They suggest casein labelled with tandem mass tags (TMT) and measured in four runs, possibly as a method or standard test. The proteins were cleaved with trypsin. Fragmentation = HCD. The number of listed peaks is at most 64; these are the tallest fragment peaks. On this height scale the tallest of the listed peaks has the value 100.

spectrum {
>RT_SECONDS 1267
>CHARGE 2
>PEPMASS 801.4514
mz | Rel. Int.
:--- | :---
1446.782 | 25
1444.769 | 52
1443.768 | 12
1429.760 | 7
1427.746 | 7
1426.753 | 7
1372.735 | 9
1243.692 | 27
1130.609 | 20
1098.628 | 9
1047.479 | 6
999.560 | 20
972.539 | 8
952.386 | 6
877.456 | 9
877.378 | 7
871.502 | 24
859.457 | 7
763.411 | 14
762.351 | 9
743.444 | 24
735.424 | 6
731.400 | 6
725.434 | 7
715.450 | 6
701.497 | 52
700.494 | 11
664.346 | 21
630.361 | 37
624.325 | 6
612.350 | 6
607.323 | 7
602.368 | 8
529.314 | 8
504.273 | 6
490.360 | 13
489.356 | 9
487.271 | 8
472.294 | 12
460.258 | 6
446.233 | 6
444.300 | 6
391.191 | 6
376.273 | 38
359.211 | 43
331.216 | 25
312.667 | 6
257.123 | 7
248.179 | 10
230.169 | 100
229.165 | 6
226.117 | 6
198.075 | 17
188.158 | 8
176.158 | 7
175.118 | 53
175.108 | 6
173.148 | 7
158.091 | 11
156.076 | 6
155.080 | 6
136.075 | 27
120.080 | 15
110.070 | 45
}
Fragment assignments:
158.091,y1-NH3+
175.118,y1+
230.169,cleaved tag
331.216,a1+
359.211,b1+
391.191,y3+
444.300,a2+
472.294,b2+
504.273,y4+
529.314,b3+
602.368,a4+
612.350,b4-H2O+
630.361,b4+
715.450,a5+
725.434,b5-H2O+
731.400,y6+
743.444,b5+
859.457,y7+
871.502,b6+
972.539,y8+
999.560,b7+
1098.628,b8+
1130.609,y10+
1243.692,y11+
Peptide: (+229.16)-ELGTIQQVISER
How sure: 0.99
PTMs: a TMT 6/10/11-plex tag on the N-terminus
Chemical formula: C66[13C]4H121N18[15N]O23
Theoretical neutral mass: 1600.8987 Da
Precursor error: -6.5 ppm
Matched intensity: 47%
Bonds covered: 10 of 11
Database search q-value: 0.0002
Neutral mass: 1600.888 Da